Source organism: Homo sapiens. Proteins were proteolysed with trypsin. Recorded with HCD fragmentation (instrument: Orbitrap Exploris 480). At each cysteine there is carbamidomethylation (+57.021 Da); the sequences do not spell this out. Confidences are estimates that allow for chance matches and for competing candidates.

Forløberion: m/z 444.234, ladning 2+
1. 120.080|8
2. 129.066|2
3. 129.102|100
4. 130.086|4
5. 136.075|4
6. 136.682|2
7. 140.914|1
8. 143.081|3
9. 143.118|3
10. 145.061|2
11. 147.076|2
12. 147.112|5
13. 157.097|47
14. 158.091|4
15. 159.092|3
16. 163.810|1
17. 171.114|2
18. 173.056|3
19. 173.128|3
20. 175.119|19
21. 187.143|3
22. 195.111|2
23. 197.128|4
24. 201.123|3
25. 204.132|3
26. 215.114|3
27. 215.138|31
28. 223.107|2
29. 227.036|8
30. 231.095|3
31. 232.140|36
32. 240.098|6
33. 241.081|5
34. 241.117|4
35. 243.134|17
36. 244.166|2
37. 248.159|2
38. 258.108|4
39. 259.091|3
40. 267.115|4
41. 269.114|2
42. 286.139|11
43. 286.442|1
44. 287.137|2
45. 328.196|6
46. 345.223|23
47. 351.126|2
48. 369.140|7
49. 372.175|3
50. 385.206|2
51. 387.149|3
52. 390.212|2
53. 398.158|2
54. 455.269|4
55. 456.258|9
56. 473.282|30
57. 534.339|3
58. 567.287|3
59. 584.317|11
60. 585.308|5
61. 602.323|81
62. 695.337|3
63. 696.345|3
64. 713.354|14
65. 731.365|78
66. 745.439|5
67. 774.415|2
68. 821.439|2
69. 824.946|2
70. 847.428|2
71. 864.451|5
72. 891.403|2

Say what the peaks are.
175.119 [y1+], 232.140 [y2+], 345.223 [y3+], 473.282 [y4+], 602.323 [y5+], 731.365 [y6+], 157.097 [b1+], 286.139 [b2+], 158.091 [y1-NH3+], 215.114 [y2-NH3+], 328.196 [y3-NH3+], 455.269 [y4-H2O+], 456.258 [y4-NH3+], 584.317 [y5-H2O+], 695.337 [b6-H2O+], 129.102 [a1+], 143.118 [int. LG-CO], 171.114 [int. LG], 231.095 [int. EE-CO], 240.098 [int. EQ-H2O], 241.081 [int. EE-H2O], 258.108 [int. EQ], 259.091 [int. EE], 369.140 [int. EEQ-H2O], 387.149 [int. EEQ]

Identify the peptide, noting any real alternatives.
[+43.0058]-LEEQLGR
Probability correct: 90%

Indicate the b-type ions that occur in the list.
b1 and b2.

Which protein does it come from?
Coronin-1B (CORO1B, Q9BR76), residues 477 to 483.

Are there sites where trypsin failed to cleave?
It has none.